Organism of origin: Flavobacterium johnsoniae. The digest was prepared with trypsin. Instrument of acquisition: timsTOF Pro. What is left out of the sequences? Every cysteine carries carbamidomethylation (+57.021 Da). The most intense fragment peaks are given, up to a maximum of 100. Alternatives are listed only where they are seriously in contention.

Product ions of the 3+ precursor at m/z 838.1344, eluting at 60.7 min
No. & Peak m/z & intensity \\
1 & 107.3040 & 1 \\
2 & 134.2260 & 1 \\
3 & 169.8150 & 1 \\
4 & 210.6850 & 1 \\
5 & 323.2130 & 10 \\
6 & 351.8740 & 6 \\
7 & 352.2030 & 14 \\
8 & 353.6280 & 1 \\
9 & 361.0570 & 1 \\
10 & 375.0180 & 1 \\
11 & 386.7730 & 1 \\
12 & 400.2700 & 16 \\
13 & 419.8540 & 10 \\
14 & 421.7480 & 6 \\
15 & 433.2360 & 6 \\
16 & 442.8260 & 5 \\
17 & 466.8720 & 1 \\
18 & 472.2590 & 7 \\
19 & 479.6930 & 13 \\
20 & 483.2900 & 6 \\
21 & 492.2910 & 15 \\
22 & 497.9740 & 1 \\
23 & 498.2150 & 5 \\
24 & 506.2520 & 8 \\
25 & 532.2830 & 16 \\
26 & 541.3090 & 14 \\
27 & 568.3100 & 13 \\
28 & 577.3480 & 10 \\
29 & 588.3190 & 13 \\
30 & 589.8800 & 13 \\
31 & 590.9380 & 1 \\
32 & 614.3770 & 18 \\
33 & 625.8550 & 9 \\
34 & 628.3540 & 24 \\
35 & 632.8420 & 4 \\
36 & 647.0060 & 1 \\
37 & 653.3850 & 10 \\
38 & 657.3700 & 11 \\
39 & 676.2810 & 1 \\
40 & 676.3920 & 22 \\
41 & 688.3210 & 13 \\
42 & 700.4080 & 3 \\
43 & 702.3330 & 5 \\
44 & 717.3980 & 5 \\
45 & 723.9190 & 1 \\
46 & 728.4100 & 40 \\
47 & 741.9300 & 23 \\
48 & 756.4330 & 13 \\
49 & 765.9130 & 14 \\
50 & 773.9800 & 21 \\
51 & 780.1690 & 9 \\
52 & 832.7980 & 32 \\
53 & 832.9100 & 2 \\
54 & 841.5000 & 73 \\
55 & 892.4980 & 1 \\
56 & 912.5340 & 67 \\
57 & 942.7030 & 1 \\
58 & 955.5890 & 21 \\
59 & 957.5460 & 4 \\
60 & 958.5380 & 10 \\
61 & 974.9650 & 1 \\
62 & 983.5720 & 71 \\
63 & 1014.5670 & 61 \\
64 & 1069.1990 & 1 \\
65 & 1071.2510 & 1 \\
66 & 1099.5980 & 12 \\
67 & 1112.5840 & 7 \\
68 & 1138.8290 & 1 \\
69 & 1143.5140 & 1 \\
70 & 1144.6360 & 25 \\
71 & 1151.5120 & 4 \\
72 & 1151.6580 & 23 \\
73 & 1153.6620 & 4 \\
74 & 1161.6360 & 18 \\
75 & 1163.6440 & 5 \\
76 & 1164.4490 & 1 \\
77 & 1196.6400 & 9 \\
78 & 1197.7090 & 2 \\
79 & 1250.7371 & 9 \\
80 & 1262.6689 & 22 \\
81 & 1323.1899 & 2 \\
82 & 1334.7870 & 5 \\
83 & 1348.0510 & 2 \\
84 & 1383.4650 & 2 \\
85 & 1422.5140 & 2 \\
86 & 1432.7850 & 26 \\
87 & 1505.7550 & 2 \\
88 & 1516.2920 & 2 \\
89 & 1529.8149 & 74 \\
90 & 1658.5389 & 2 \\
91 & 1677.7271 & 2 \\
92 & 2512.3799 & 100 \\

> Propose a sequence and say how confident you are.
  RLDFPVLAAPAVTFGDITEVPKR (99%)

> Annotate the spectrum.
400.2700,y3
957.5460,y8
1014.5670,y9
1161.6360,y10
1262.6689,y11
1432.7850,y13
1529.8149,y14
532.2830,b4
728.4100,b6
841.5000,b7
912.5340,b8
983.5720,b9
492.2910,b9++
1151.6580,b11
1250.7371,b12
625.8550,b12++
676.3920,b13++
892.4980,b17++
483.2900,b9-H2O++